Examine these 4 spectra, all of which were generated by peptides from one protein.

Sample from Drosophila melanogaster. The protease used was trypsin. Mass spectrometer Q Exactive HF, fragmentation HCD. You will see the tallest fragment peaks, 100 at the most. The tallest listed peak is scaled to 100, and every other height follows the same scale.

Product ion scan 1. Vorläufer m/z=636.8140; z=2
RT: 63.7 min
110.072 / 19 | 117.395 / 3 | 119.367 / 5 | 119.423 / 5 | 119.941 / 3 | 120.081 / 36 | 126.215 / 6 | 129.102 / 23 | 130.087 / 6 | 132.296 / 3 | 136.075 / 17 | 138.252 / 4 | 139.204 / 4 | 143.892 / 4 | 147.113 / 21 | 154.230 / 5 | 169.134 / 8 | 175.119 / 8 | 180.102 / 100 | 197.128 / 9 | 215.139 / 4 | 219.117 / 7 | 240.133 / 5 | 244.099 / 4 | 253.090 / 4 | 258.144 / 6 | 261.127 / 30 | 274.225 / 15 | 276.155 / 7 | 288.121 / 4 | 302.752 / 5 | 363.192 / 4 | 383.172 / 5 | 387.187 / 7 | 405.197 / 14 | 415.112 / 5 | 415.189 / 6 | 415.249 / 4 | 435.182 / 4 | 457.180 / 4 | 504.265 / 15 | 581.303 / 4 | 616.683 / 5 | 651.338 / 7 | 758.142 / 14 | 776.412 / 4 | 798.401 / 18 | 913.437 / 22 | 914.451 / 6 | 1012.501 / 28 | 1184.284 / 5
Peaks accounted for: 147.11: y1 +K, 276.16: y2 +E, 405.20: y3 +E, 504.27: y4 +V, 651.34: y5 +F, 798.40: y6 +F, 913.44: y7 +D, 1012.50: y8 +V, 261.13: b2 +LM[Oxidation], 129.10: y1-H2O, 130.09: y1-NH3, 258.14: y2-H2O, 387.19: y3-H2O, 197.13: b2-CH4SO, 120.08: immonium F
Proposed peptide: LM[Oxidation]VDFFVEEK - firm, 99%

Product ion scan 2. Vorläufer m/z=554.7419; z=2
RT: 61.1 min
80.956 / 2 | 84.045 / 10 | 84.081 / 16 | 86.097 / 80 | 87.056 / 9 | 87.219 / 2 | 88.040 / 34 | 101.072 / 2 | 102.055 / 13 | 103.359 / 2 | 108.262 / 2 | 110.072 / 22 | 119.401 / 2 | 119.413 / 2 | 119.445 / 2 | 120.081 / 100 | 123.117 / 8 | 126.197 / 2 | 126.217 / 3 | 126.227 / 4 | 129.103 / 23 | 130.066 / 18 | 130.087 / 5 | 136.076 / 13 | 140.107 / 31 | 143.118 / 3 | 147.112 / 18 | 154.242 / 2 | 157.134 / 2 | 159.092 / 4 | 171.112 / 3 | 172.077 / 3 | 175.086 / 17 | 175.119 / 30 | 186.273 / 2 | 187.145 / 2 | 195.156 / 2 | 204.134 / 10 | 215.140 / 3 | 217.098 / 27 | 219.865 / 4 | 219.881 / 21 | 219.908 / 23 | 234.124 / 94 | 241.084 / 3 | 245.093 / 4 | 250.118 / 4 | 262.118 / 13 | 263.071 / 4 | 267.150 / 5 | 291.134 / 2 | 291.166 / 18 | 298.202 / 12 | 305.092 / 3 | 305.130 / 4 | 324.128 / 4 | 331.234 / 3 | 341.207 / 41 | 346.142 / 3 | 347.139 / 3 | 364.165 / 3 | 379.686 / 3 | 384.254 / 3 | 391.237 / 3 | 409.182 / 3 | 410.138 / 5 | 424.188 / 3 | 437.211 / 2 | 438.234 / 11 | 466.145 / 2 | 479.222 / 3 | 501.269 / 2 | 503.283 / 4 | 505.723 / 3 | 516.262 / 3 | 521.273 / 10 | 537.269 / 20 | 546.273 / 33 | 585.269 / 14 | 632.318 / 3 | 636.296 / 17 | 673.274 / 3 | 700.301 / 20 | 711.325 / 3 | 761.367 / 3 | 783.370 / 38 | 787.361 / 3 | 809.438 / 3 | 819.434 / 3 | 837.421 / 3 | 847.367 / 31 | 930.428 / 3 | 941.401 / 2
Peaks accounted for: 147.11: y1 +K, 204.13: y2 +G, 291.17: y3 +S, 438.23: y4 +F, 585.27: y5 +M[Oxidation], 700.30: y6 +D, 847.37: y7 +F, 424.19: y7++, 262.12: b2 +NF, 409.18: b3 +F, 129.10: y1-H2O, 130.09: y1-NH3, 521.27: y5-CH4SO, 636.30: y6-CH4SO, 783.37: y7-CH4SO, 930.43: y8-CH4SO, 245.09: b2-NH3, 87.06: a1, 234.12: a2, 410.14: int. FDM[Oxidation], 84.08: immonium K-NH3, 88.04: immonium D, 120.08: immonium F
Proposed peptide: NFFDM[Oxidation]FSGK - firm, 99%

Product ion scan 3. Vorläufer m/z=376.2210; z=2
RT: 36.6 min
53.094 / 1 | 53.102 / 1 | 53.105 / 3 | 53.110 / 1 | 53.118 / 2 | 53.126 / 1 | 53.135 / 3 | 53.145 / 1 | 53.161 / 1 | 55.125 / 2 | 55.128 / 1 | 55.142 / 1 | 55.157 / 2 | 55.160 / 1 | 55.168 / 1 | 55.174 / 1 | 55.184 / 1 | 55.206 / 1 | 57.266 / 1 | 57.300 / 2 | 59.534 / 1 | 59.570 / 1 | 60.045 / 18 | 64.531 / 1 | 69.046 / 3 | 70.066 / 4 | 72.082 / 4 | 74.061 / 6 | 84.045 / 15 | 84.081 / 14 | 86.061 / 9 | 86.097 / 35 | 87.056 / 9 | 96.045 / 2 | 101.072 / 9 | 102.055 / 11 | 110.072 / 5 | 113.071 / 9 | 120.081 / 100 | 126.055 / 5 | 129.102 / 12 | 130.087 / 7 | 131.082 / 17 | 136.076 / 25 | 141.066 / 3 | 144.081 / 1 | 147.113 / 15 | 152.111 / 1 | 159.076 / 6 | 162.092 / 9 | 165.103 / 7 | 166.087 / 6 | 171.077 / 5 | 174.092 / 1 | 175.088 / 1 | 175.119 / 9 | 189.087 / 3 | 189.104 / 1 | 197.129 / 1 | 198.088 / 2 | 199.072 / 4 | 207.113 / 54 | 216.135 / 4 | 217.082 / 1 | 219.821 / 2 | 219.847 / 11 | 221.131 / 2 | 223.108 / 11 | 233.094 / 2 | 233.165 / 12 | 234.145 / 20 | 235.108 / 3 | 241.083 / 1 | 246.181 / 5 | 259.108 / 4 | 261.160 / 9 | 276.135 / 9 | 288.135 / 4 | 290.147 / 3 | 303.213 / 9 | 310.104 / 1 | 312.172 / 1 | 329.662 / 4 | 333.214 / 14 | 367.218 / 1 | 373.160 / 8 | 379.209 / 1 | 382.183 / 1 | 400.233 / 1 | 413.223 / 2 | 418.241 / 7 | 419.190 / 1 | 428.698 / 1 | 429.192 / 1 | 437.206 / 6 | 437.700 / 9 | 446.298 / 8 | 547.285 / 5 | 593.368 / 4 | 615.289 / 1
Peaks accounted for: 147.11: y1 +K, 234.15: y2 +S, 333.21: y3 +V, 446.30: y4 +L, 593.37: y5 +F, 159.08: b2 +GT, 129.10: y1-H2O, 130.09: y1-NH3, 216.14: y2-H2O, 141.07: b2-H2O, 288.14: b3-H2O, 131.08: a2, 367.22: prec-H2O++, 60.05: immonium S, 72.08: immonium V, 74.06: immonium T, 84.08: immonium K-NH3, 86.10: immonium L/I, 120.08: immonium F
Proposed peptide: GTFLVSK - good, 95%

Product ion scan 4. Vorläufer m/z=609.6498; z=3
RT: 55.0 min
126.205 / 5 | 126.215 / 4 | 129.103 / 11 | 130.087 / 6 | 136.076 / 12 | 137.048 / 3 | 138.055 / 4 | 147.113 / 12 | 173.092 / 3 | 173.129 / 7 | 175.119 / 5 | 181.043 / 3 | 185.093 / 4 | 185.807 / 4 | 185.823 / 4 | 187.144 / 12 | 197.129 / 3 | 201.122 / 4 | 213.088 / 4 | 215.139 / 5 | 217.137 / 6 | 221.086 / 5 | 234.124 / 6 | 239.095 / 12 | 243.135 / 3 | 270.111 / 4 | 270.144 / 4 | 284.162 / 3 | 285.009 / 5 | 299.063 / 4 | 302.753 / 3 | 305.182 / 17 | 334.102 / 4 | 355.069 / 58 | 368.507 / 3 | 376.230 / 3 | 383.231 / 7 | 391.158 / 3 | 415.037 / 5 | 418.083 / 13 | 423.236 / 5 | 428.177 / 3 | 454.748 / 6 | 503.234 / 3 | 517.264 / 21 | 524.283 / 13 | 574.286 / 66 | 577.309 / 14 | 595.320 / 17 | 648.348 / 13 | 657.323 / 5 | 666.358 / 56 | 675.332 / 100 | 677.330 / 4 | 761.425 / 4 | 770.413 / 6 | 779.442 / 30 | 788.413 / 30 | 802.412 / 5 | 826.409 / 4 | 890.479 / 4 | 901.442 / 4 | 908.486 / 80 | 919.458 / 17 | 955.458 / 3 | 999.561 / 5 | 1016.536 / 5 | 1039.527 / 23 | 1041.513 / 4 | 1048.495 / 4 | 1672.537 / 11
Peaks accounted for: 147.11: y1 +K, 305.18: y3 +SA, 517.26: y5 +PD, 574.29: y6 +G, 675.33: y7 +T, 788.41: y8 +L, 919.46: y9 +M, 1048.50: y10 +E, 173.09: b2 +TA, 423.24: b4 +IH, 524.28: b5 +T, 595.32: b6 +A, 666.36: b7 +A, 779.44: b8 +I, 908.49: b9 +E, 454.75: b9++, 1039.53: b10 +M, 129.10: y1-H2O, 130.09: y1-NH3, 201.12: y2-NH3, 657.32: y7-H2O, 770.41: y8-H2O, 901.44: y9-H2O, 577.31: b6-H2O, 648.35: b7-H2O, 761.43: b8-H2O, 890.48: b9-H2O, 185.09: int. PD-CO, 187.14: int. LT-CO, 197.13: int. LT-H2O, 213.09: int. PD, 215.14: int. LT, 243.14: int. IE, 270.11: int. GPD
Proposed peptide: TAIHTAAIEMLTGPDSAK - firm, 99%

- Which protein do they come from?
  Hydroxysteroid dehydrogenase-like protein 2 (Hsdl2, Q9VB10).

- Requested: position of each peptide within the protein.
  GTFLVSK (127-133), TAIHTAAIEMLTGPDSAK (199-216), LMVDFFVEEK (271-280), NFFDMFSGK (369-377).

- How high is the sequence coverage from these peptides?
  44 of 412 residues, which is 11%.